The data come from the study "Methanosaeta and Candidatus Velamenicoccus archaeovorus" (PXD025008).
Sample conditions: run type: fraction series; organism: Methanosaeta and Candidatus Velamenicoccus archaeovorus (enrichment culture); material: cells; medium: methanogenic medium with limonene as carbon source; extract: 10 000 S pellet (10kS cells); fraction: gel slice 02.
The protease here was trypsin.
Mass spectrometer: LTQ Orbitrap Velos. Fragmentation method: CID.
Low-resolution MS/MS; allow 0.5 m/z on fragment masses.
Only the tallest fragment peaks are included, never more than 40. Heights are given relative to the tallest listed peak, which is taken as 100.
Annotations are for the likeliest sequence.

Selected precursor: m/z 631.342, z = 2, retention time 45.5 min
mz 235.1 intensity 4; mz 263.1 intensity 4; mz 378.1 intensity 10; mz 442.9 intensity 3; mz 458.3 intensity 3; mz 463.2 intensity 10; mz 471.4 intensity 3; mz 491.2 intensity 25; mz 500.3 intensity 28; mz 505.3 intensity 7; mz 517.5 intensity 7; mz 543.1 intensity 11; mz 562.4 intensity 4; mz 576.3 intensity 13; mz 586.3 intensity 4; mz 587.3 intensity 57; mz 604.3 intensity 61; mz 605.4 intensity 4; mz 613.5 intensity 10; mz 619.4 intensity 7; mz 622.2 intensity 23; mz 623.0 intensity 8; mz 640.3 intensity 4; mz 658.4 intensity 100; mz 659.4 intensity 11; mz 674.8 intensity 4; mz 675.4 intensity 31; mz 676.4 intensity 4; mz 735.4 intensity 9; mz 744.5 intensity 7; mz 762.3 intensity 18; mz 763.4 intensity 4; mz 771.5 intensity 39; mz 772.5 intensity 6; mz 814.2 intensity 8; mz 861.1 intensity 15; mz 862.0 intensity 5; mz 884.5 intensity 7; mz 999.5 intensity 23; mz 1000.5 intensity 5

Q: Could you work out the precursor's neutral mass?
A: 1260.669 Da, obtained as 2 × (m/z − 1.00728).

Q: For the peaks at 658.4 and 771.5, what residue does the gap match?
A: Difference 113.1, in line with leucine or isoleucine (L/I) (residue mass 113.1).

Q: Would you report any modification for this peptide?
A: No.

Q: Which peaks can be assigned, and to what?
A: y6 (658.4), b5 (604.3), y5 (587.3), y7 (771.5), b6 (675.4), y4 (500.3), b4 (491.2), p-H2O^2 (622.2), y9 (999.5), b7 (762.3), a5 (576.3), y6 M+1 (659.4), b3 (378.1), a4 (463.2), b7-H2O (744.5), y8 (884.5), y7 M+1 (772.5), y9 M+1 (1000.5), b5 M+1 (605.4), b2 (263.1), a2 (235.1), b6 M+1 (676.4), b7 M+1 (763.4), b5-H2O (586.3), y6-H2O (640.3), y8^2 (442.9)

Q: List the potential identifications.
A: YVDLIASPEVR
Conf.: very high, 99%
Not ruled out: none found

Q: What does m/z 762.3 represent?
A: The peak at m/z 762.3 is assigned to b7, which represents the first 7 residues (YVDLIAS), charge 1+.